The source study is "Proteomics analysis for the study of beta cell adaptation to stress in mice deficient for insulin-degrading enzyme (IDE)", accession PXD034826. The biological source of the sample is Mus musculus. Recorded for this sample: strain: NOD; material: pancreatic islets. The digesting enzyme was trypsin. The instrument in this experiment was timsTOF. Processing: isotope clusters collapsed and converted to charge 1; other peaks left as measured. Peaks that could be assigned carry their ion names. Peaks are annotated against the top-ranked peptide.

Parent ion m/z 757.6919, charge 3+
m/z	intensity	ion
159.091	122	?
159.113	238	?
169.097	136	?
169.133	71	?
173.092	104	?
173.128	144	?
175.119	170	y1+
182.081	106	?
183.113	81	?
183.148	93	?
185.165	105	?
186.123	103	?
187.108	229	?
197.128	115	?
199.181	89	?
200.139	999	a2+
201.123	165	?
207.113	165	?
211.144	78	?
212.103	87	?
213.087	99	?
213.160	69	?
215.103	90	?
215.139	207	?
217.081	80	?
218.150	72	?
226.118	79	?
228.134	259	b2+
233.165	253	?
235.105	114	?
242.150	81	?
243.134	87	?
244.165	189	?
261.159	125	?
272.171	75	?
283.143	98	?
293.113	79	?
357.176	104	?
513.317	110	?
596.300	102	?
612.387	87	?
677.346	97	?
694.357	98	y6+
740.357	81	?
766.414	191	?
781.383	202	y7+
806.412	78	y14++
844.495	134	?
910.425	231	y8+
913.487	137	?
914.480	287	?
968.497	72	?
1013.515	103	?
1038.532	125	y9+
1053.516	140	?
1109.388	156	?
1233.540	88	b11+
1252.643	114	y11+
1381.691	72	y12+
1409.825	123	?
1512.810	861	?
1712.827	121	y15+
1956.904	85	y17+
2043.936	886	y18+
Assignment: [+57.0215]-GLSEDTTEETLKESFEGSVR (0.70) or something unlisted (0.30)
Measured neutral mass: 2270.054 Da